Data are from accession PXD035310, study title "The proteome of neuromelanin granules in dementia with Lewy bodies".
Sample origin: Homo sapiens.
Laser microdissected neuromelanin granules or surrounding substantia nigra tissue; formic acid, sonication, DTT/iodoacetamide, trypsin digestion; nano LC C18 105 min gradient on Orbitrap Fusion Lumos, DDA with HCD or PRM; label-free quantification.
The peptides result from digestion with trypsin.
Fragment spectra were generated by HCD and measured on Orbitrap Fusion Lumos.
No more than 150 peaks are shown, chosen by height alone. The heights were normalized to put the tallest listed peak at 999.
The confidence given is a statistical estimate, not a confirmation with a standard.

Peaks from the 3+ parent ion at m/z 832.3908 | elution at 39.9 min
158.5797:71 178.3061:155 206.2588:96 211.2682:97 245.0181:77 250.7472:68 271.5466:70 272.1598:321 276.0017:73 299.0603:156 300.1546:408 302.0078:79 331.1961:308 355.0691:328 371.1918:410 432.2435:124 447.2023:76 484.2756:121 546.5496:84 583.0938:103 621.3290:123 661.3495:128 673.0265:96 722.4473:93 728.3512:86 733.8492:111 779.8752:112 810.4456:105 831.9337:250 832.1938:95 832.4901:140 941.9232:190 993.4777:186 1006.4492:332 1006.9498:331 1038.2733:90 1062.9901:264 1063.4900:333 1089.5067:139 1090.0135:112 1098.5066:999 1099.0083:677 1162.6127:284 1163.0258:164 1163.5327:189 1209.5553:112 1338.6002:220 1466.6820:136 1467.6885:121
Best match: (+57.02)-LEAIEDDSVKETDSSSASAATPSK
Est. probability: 0.80
Other possibilities: another sequence or form [0.20]
Assignments: 272.16 a2, 300.15 b2, 331.20 y3, 371.19 b3, 432.24 y4, 484.28 b4, 661.35 y7, 733.85 y15++, 941.92 y19++, 993.48 y11, 1006.45 y20++, 1006.95 y20++ iso1, 1062.99 y21++, 1063.49 y21++ iso1, 1089.51 y22-H2O++, 1090.01 y22-H2O++ iso1, 1098.51 y22++, 1099.01 y22++ iso1, 1163.03 y23++, 1163.53 y23++ iso1, 1209.56 y13, 1338.60 y14, 1466.68 y15, 1467.69 y15 iso1